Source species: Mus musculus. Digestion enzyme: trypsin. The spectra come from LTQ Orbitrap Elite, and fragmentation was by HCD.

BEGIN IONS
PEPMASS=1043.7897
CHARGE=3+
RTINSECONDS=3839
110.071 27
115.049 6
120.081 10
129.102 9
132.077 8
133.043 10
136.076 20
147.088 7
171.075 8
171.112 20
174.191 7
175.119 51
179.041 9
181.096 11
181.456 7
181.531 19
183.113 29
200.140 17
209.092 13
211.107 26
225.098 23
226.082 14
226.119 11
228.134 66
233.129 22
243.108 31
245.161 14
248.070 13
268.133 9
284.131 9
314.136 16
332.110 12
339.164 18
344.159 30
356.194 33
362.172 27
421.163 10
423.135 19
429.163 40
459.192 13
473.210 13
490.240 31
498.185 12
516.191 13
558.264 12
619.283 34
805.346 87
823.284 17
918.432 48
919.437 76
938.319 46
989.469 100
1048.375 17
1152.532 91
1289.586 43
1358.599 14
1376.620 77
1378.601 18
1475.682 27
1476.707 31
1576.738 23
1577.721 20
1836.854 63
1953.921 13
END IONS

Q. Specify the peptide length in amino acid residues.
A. Residues: 26.

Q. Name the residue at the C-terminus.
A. That is arginine (R).

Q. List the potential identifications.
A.
- LNQPTDDSC(cam)FDPYTVSHYAIGEEWER (0.99)

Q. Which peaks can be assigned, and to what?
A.
| m/z | ion |
|---|---|
| 989.469 | y8 |
| 1152.532 | y9 |
| 805.346 | y6 |
| 1376.620 | y11 |
| 228.134 | b2 |
| 1836.854 | y15 |
| 175.119 | y1 |
| 918.432 | y7 |
| 1289.586 | y10 |
| 429.163 | int. PTDD |
| 619.283 | y4 |
| 356.194 | b3 |
| 243.108 | int. NQ |
| 490.240 | y3 |
| 344.159 | int. PYT-H2O |
| 110.071 | immonium H |
| 1475.682 | y12 |
| 362.172 | int. PYT |
| 211.107 | b2-NH3 |
| 1576.738 | y13 |
| 225.098 | int. SH |
| 171.112 | int. IG |
| 136.076 | immonium Y |
| 423.135 | int. C(cam)FD |
| 339.164 | b3-NH3 |
| 200.140 | a2 |
| 314.136 | int. PTD |
| 1358.599 | y11-H2O |
| 248.070 | int. SC(cam) |
| 473.210 | y3-NH3 |
| 516.191 | int. PTDDS |
| 332.110 | int. TDD |
| 226.119 | int. QP |
| 133.043 | immonium C(cam) |
| 120.081 | immonium F |

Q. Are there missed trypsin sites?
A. No.